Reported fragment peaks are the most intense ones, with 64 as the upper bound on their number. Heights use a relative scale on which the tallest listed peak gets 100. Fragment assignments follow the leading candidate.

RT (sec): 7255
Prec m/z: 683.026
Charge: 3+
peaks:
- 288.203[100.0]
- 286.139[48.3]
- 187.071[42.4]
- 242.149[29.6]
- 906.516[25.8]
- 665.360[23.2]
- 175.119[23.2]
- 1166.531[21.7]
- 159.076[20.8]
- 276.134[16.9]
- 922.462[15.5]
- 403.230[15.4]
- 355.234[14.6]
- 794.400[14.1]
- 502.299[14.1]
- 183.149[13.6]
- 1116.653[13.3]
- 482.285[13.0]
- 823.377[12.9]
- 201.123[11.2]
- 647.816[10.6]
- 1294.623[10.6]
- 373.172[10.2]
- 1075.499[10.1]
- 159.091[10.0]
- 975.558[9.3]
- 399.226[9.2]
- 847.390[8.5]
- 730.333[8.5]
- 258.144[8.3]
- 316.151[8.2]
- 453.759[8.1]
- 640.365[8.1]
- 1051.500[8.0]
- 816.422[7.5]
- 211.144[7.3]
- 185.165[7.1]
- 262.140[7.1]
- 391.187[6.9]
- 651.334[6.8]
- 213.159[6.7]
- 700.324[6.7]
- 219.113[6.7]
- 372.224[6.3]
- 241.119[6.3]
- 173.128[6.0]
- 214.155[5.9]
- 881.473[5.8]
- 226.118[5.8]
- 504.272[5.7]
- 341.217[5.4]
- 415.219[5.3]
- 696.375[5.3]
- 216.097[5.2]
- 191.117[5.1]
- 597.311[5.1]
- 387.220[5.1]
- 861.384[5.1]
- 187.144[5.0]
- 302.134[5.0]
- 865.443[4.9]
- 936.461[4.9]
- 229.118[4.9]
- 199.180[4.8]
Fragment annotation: y1 +R at 175.119 | y2 +I at 288.203 | y3 +D at 403.230 | y4 +V at 502.299 | y5 +Y at 665.360 | y6 +E at 794.400 | y7 +A at 865.443 | y8 +G at 922.462 | y9 +E at 1051.500 | y10 +D at 1166.531 | y11 +K at 1294.623 | y11 2+ at 647.816 | y15 2+ at 881.473 | b2 +DA at 187.071 | b3 +V at 286.139 | b4 +L at 399.226 | b6 +QL at 640.365 | y14-NH3 2+ at 816.422 | a2 at 159.076 | a3 at 258.144 | internal VL-CO at 185.165 | internal VL at 213.159 | internal LQ-CO at 214.155 | internal DI at 229.118 | internal LQ at 242.149 | internal VLQ at 341.217 | internal LQL at 355.234 | internal KDE at 373.172
Call: DAVLQLIKDEGAEYVDIR
How sure: confident, 99%
Modifications: none; Elemental formula: C90H147N23O31; Calculated mass: 2046.0633 Da; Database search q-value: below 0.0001; Protein match: Glutamine synthetase (glnA, Q5LR37); Species: Ruegeria pomeroyi; Order not fixed by the main ion series: D1-A2, Q5-L6
Probable co-eluting peptide: LSDVLWSQPLPLVDGIHR (3+), giving b2 at 201.123 | b3 at 316.151 | b4 at 415.219 | y4 at 482.285 | y5 at 597.311 | y6 at 696.375 | y8 at 906.516 | y10 at 1116.653

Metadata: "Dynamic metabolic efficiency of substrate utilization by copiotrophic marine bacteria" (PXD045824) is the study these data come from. Species listed for the study: Alteromonas macleodii and Ruegeria pomeroyi DSS-3. Sample conditions: strain: DSS-3; material: cells; medium: acetate. Digest: trypsin. Note that the instrument was Orbitrap Fusion.